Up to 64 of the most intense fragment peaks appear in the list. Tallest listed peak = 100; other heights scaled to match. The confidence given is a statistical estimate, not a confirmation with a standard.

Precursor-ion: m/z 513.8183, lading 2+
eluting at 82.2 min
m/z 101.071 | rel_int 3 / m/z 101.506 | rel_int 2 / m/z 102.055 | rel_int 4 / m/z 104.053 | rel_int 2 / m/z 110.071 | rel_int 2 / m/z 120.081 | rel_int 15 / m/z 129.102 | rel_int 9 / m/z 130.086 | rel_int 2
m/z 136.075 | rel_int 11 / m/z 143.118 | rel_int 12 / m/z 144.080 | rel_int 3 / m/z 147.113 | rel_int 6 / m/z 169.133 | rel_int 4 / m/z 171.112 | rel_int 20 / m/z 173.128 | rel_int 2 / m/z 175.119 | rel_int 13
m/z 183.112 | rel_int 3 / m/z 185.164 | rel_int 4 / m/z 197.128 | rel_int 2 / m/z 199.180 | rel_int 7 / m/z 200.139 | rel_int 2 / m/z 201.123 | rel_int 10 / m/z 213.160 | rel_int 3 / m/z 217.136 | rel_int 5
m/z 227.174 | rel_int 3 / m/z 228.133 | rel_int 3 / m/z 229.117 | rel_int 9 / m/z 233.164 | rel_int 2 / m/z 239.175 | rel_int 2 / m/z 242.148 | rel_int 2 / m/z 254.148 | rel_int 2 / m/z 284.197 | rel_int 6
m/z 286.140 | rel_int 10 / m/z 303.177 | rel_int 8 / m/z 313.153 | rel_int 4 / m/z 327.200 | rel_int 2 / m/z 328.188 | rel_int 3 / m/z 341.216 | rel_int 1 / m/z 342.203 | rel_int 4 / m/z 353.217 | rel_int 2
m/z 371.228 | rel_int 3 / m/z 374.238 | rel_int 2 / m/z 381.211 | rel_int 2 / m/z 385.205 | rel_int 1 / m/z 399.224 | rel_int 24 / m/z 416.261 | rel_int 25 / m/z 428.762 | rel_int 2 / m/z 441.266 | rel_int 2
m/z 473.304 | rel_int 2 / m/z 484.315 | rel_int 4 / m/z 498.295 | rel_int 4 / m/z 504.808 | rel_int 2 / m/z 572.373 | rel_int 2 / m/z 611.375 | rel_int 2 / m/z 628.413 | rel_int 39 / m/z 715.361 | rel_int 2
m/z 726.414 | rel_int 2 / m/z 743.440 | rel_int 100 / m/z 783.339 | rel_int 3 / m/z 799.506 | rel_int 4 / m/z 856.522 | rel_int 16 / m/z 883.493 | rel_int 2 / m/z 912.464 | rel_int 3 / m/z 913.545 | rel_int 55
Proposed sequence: LGLDIVLQR
Chance of being right: 50%
Other contenders: LGIDIVLQR [50%]
The sequence fits with Ile and with Leu.
Peak annotations (top candidate):
743.440	y6
913.545	y8
628.413	y5
416.261	y3
399.224	b4
171.112	b2
856.522	y7
175.119	y1
143.118	a2
286.140	int(GLD)
201.123	int(LD-CO)
229.117	int(LD)
303.177	y2
284.197	b3
342.203	int(LDI)
185.164	int(IV-CO)
213.160	int(IV)
371.228	a4
328.188	int(DIV)
101.071	imm. Q
726.414	y6-NH3
242.148	int(LQ)
611.375	b6
504.808	p-H2O++
381.211	b4-H2O
428.762	y7++
341.216	int(VLQ)

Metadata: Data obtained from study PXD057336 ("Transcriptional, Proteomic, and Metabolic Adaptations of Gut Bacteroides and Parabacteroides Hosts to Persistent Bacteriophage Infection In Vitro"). The sample was digested using trypsin. Instrument used: Orbitrap Exploris 480. Fragmentation used: HCD.